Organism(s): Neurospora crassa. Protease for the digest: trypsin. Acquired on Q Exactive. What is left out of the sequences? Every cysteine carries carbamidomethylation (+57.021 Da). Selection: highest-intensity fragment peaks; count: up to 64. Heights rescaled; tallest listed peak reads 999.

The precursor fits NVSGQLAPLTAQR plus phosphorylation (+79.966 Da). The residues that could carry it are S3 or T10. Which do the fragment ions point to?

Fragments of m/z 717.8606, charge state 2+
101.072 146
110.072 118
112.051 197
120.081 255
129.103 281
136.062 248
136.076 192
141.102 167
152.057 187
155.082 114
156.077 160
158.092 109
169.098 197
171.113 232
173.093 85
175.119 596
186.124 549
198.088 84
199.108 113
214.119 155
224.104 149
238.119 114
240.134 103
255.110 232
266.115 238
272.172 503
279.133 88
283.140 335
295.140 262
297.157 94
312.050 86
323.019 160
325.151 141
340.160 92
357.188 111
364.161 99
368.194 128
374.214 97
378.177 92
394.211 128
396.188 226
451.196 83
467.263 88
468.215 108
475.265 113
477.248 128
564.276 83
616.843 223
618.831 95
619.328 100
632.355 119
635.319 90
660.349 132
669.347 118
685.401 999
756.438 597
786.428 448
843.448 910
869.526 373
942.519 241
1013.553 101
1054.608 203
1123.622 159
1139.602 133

The modification must be on S3, not on T10, to fit y6 at 685.401, y7 at 756.438 and y8 at 869.526. S3 bears the modification, and the peptide is NVS[Phospho]GQLAPLTAQR.

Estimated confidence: very strong
Ion assignments:
* 685.401 = y6
* 756.438 = y7
* 175.119 = y1
* 186.124 = a2
* 869.526 = y8
* 283.140 = b3-H3PO4
* 1054.608 = y10
* 1123.622 = y11-H3PO4
* 214.119 = b2
* 101.072 = immonium Q
* 475.265 = y4
* 357.188 = y3-NH3
* 158.092 = y1-NH3
* 468.215 = b5-H3PO4
* 374.214 = y3
* 340.160 = b4-H3PO4